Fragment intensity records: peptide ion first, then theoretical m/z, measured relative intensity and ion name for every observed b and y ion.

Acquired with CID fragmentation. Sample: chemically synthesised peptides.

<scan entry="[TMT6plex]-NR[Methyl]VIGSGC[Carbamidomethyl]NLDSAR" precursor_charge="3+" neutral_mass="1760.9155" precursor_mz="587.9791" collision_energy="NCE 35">
<mz_array>175.119 257.669 307.203 333.188 344.213 363.745 392.256 418.190 435.772 446.701 448.215 464.282 514.330 544.298 561.299 601.319 613.398 624.804 657.861 675.342 709.862 715.375 726.482 758.891 794.409 835.373 870.536 892.394 979.426 1036.448 1149.532</mz_array>
<intensity_array>30 30 10 300 20 20 20 20 10 10 70 20 20 70 80 180 10 10 60 60 30 999 20 110 80 20 10 30 20 50 20</intensity_array>
<label>"y1" "b2++" "b3++" "y3" "b1" "b4++" "b5++" "y7++" "b6++" "y8++" "y4" "b7++" "b2" "b8++" "y5" "b9++" "b3" "y12++" "b10++" "y6" "y13++" "b11++" "b4" "b12++" "b13++" "y7" "b6" "y8" "y9" "y10" "y11"</label>
</scan>

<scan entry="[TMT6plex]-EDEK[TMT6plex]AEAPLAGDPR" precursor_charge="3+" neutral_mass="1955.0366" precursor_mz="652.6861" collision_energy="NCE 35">
<mz_array>272.172 444.220 474.240 580.814 616.332 842.943</mz_array>
<intensity_array>170 20 10 10 10 999</intensity_array>
<label>"y2" "y4" "b2" "b6++" "b7++" "b12++"</label>
</scan>

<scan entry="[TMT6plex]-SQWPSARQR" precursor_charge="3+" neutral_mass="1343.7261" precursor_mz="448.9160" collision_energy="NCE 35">
<mz_array>175.119 230.143 265.662 303.178 309.178 317.202 357.704 445.261 459.279 514.773 521.785 530.316 585.815 617.348 631.340 714.401 815.425</mz_array>
<intensity_array>325 200 100 175 50 425 450 50 50 225 749 225 774 100 999 225 25</intensity_array>
<label>"y1" "y3++" "y4++" "y2" "y5++" "b1" "y6++" "b2" "y3" "y8++" "b7++" "y4" "b8++" "y5" "b3" "y6" "b5"</label>
</scan>

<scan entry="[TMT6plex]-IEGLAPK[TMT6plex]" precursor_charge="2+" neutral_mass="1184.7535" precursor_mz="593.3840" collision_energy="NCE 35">
<mz_array>343.254 376.276 472.297 473.328 529.318 544.366 642.402 657.450 713.440 714.471 810.492 843.514</mz_array>
<intensity_array>230 150 450 999 150 240 380 70 659 509 30 370</intensity_array>
<label>"b1" "y1" "b2" "y2" "b3" "y3" "b4" "y4" "b5" "y5" "b6" "y6"</label>
</scan>

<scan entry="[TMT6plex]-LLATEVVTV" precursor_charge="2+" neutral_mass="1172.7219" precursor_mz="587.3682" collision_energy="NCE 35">
<mz_array>219.134 318.202 343.254 456.338 527.375 757.466 856.534 955.603</mz_array>
<intensity_array>354 64 387 322 32 97 354 999</intensity_array>
<label>"y2" "y3" "b1" "b2" "b3" "b5" "b6" "b7"</label>
</scan>

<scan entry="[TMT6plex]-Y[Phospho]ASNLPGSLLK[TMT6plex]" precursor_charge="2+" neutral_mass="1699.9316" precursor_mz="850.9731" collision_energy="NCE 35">
<mz_array>376.276 473.200 489.360 544.237 602.444 614.877 631.269 689.476 745.312 746.497 843.550 858.396 955.449 956.634 1012.470 1070.677 1099.502 1157.709 1212.586 1228.746 1325.670</mz_array>
<intensity_array>360 160 200 80 110 20 40 130 619 170 999 529 40 230 80 110 10 160 30 210 250</intensity_array>
<label>"y1" "b1" "y2" "b2" "y3" "y10++" "b3" "y4" "b4" "y5" "y6" "b5" "b6" "y7" "b7" "y8" "b8" "y9" "b9" "y10" "b10"</label>
</scan>

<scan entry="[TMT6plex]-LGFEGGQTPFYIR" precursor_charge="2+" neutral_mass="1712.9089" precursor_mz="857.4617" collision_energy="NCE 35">
<mz_array>288.203 343.254 400.276 451.266 491.261 519.772 547.344 598.335 676.387 686.338 695.388 733.408 790.430 796.435 918.488 924.494 981.515 1019.536 1038.537 1167.579 1263.657 1314.648 1371.669 1426.720 1539.804</mz_array>
<intensity_array>32 266 202 74 21 202 351 21 850 11 468 128 170 170 436 74 149 765 999 425 266 149 850 266 330</intensity_array>
<label>"y2" "b1" "b2" "y3" "y8++" "y9++" "b3" "y4" "b4" "y12++" "y5" "b5" "b6" "y6" "b7" "y7" "y8" "b8" "y9" "y10" "b10" "y11" "y12" "b11" "b12"</label>
</scan>

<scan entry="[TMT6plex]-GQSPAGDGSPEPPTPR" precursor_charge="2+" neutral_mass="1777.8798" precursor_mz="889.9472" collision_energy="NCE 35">
<mz_array>272.172 287.192 415.250 470.272 502.282 567.325 670.372 727.394 793.420 842.421 899.442 937.474 986.474 1052.501 1083.527 1109.522 1180.559 1212.569 1277.612 1364.644 1507.723 1604.775</mz_array>
<intensity_array>10 20 70 10 120 869 50 50 60 999 20 859 80 40 10 30 10 619 130 50 20 10</intensity_array>
<label>"y2" "b1" "b2" "y4" "b3" "y5" "b5" "b6" "y7" "b7" "b8" "y9" "b9" "y10" "b10" "y11" "y12" "b11" "y13" "y14" "b14" "b15"</label>
</scan>

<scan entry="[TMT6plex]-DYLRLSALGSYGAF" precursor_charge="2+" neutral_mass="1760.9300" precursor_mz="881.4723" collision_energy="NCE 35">
<mz_array>345.197 457.208 508.260 524.803 544.240 581.345 601.262 609.856 621.345 653.372 714.346 734.904 763.414 777.446 785.383 798.933 872.415 890.530 977.562 985.499 1048.599 1141.600 1161.683 1218.704 1254.684 1305.736 1417.747 1468.800 1525.821 1596.858</mz_array>
<intensity_array>130 20 70 70 10 80 30 120 70 220 20 270 999 110 320 959 140 20 70 10 110 60 140 70 50 80 210 40 40 10</intensity_array>
<label>"b1" "y4" "b2" "b7++" "y5" "b8++" "y6" "b9++" "b3" "b10++" "y7" "b11++" "b12++" "b4" "y8" "b13++" "y9" "b5" "b6" "y10" "b7" "y11" "b8" "b9" "y12" "b10" "y13" "b11" "b12" "b13"</label>
</scan>

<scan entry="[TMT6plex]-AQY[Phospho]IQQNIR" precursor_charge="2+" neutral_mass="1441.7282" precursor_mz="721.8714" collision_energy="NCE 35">
<mz_array>288.203 301.207 402.246 429.266 530.305 571.771 658.363 672.296 771.447 785.380 913.438 1014.477 1041.497 1142.535 1155.540 1268.624</mz_array>
<intensity_array>50 90 80 70 80 10 130 999 70 170 180 60 120 40 130 140</intensity_array>
<label>"y2" "b1" "y3" "b2" "y4" "y8++" "y5" "b3" "y6" "b4" "b5" "y7" "b6" "y8" "b7" "b8"</label>
</scan>